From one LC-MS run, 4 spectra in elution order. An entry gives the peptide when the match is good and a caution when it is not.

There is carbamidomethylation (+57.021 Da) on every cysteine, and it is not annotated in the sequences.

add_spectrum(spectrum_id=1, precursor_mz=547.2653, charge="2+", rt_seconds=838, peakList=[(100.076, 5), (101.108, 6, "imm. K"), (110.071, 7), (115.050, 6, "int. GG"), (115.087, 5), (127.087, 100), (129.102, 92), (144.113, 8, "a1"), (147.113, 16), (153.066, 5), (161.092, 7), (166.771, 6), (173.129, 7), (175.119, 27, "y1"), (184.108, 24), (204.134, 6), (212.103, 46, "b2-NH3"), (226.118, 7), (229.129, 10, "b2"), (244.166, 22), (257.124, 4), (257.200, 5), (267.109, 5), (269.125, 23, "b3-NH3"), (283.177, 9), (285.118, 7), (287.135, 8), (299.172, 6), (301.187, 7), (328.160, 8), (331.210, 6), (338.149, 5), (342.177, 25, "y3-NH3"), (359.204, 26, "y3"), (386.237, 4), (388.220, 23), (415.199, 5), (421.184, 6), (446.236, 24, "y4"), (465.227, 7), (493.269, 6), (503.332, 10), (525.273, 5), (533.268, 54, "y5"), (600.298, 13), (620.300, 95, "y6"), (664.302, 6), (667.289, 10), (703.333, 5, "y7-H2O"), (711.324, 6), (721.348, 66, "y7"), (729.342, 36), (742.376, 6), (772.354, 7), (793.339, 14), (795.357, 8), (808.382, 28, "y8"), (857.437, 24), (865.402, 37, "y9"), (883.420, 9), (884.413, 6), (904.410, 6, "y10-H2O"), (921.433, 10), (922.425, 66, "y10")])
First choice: [+43.0058]-KGGSTSSSPSR (prob. 0.99)
Modified residues: carbamylation on the N-terminus
Matched intensity: 48%
Cleavages seen: 9 of 10
Species: Homo sapiens
Residues the ladder does not order: P9-S10

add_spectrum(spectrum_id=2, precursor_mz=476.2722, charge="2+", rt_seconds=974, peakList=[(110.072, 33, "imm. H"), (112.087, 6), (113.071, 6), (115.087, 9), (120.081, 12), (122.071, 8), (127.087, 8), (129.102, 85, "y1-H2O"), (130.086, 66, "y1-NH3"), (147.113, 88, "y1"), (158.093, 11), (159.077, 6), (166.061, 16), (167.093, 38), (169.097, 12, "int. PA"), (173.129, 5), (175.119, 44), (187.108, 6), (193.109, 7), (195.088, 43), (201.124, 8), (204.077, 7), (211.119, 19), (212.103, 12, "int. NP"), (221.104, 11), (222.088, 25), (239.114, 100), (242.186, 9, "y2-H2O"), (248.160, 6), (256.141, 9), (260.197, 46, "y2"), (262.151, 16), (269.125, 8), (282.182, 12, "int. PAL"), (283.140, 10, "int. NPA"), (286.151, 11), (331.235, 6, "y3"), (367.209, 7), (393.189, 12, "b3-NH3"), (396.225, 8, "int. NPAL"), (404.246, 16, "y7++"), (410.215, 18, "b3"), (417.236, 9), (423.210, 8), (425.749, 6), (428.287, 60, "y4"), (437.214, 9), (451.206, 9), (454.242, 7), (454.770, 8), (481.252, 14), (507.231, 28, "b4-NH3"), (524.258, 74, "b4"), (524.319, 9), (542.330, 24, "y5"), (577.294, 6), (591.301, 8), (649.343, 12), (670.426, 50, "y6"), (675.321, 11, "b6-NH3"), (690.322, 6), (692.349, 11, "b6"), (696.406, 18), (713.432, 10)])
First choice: [+43.0058]-THKNPALK (prob. 0.65); or THK[+43.0058]NPALK (prob. 0.35)
The doubt is over which residue is modified.
Species: Homo sapiens

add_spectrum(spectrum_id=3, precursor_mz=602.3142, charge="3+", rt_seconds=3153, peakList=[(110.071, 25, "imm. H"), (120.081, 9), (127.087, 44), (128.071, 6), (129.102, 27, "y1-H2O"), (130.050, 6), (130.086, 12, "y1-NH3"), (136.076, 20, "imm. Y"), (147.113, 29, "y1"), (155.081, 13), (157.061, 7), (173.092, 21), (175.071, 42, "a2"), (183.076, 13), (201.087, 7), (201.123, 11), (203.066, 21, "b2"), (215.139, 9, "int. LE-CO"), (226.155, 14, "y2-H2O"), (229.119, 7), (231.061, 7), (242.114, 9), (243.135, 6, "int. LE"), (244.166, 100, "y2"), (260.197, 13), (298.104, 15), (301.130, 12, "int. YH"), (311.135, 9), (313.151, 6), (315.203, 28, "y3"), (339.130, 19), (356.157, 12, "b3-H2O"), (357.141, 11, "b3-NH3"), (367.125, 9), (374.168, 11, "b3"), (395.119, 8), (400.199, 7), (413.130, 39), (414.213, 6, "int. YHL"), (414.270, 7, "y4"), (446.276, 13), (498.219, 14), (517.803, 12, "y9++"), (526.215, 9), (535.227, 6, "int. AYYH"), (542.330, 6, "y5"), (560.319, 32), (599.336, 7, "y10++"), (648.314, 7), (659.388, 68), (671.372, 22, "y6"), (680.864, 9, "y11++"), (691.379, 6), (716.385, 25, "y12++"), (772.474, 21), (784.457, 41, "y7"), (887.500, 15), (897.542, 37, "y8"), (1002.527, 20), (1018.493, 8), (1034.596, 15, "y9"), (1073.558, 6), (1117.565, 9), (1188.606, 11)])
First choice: DSK[+43.0058]AYYHLLEQVAPK (prob. 0.55); or [+43.0058]-DSKAYYHLLEQVAPK (prob. 0.40)
The doubt is over which residue is modified.
Species: Homo sapiens

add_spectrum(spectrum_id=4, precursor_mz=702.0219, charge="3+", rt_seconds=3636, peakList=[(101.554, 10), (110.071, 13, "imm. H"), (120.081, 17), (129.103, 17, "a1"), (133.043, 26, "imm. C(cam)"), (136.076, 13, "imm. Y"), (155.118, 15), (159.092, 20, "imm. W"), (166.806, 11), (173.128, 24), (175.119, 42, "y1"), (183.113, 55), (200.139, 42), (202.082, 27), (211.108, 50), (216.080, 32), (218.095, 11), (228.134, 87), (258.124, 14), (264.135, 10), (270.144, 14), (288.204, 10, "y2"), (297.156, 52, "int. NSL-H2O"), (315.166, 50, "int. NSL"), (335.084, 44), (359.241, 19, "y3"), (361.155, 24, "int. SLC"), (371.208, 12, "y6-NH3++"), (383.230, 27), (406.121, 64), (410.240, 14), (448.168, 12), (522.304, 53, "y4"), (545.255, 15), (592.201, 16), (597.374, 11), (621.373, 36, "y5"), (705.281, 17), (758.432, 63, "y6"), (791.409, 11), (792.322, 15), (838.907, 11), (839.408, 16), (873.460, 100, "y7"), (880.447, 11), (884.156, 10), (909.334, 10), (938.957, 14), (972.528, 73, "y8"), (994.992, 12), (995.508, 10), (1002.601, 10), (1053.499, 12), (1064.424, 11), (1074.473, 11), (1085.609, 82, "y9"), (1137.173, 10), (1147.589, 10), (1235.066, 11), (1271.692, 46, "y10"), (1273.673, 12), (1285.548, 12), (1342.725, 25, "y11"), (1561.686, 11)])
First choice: [+43.0058]-LNSLCMAWLVDHVYAIR (prob. 0.99)
Modified residues: carbamylation on the N-terminus
Matched intensity: 47%
Cleavages seen: 11 of 16
Residues the ladder does not order: L1-M6

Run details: The sample derives from Homo sapiens. Sample conditions: clinical group: histologically normal; time: adult; material: CD4+ T cells; extract: SDS-PAGE gel protein fractionation; method: gel fractionation, LTQ Orbitrap Velos; fraction: 30. Enzymatic digestion was performed using trypsin. The spectra were recorded with HCD fragmentation.